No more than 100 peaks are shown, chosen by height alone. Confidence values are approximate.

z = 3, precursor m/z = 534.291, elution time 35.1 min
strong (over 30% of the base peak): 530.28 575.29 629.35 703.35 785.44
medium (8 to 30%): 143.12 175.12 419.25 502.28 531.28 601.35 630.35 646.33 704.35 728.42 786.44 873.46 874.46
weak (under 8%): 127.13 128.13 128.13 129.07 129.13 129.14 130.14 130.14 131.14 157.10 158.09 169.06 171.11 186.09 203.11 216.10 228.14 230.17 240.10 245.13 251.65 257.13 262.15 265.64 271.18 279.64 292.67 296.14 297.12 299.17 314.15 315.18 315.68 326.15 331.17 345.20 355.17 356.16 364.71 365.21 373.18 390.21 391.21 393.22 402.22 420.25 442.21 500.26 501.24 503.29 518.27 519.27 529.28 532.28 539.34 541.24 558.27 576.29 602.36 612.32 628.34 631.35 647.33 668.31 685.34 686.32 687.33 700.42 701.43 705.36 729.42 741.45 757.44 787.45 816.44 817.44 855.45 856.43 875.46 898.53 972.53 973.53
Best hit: [+229.1629]-DGQVVGIGAGQQSR - 99%
Mods: a TMT 6/10/11-plex tag on the N-terminus
Molecular formula: C63[13C]4H114N21[15N]O23
Calculated monoisotopic mass: 1599.8532 Da
Explained intensity: 92%
Bonds covered: 13 of 13
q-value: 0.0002
Peak labels:
reporter 127.13
reporter 128.13
reporter 128.13
internal GA 129.07
reporter 129.13
reporter 129.14
reporter 130.14
reporter 130.14
reporter 131.14
internal GI-CO 143.12
internal VG 157.10
y1-NH3 158.09
internal GI 171.11
y1 175.12
internal GQ 186.09
internal QS 216.10
internal QV 228.14
tag ion 230.17
y2-NH3 245.13
internal QQ 257.13
y2 262.15
y5-NH3++ 279.64
internal GIGA 299.17
internal GQQ 314.15
b1 345.20
y3-NH3 373.18
y3 390.21
y3 M+1 391.21
b2 402.22
y4-H2O 500.26
y4-NH3 501.24
a3 502.28
a3 M+1 503.29
y4 518.27
y4 M+1 519.27
b3 530.28
b3 M+1 531.28
b3 M+2 532.28
y5-NH3 558.27
y5 575.29
y5 M+1 576.29
a4 601.35
a4 M+1 602.36
b4-NH3 612.32
b4 629.35
b4 M+1 630.35
b4 M+2 631.35
y6 646.33
y6 M+1 647.33
y7-H2O 685.34
y7-NH3 686.32
y7-NH3 M+1 687.33
a5 700.42
a5 M+1 701.43
y7 703.35
y7 M+1 704.35
y7 M+2 705.36
b5 728.42
b5 M+1 729.42
a6 757.44
b6 785.44
b6 M+1 786.44
b6 M+2 787.45
y8 816.44
y8 M+1 817.44
y9-H2O 855.45
y9-NH3 856.43
y9 873.46
y9 M+1 874.46
y9 M+2 875.46
b7 898.53
y10 972.53
y10 M+1 973.53

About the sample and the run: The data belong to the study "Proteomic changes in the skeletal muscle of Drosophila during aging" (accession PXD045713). The sample was obtained from Drosophila melanogaster. Sample details: run type: fraction series; strain: w1118; material: thorax (skeletal muscle), male; mixed conditions: age 1 week and 8 weeks; fraction: 9. Proteins were proteolysed with trypsin. Instrument: Orbitrap Fusion; fragmentation: HCD.